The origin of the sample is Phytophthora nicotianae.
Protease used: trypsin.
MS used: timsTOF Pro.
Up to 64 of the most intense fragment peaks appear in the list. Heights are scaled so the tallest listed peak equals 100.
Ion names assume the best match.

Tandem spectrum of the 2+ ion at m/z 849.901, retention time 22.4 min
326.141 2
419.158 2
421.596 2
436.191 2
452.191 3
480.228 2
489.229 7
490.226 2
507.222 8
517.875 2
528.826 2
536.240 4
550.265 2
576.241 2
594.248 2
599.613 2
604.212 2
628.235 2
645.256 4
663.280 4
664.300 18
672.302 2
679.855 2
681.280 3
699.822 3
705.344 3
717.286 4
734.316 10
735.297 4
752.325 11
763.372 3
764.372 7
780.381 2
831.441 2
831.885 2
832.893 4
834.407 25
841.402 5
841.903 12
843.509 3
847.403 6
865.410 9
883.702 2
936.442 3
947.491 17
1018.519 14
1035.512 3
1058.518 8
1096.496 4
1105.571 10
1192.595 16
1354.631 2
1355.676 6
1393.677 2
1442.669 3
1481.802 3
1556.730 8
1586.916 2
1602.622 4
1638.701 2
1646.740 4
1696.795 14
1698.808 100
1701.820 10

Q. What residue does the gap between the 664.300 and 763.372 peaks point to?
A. It works out to 99.072, which fits valine (V) (residue mass 99.068).

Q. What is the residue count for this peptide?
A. 16 residues long.

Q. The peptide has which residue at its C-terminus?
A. K = lysine.

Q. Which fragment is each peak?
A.
ion	m/z
y4+	536.240
y5+	664.300
y6+	763.372
y7+	834.407
y8+	947.491
y9+	1018.519
y10+	1105.571
y11+	1192.595
y12+	1355.676
y13+	1442.669
y14+	1556.730
b5+	507.222
b6+	594.248
b7+	681.280
b8+	752.325
b9+	865.410
b10+	936.442
b11+	1035.512
b6-H2O+	576.241
b7-H2O+	663.280
b8-H2O+	734.316
b8-NH3+	735.297
b9-H2O+	847.403
p-NH3++	841.402
p+	1698.808

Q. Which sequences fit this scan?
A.
1) AANSYSSAIAVQEEMK (99%)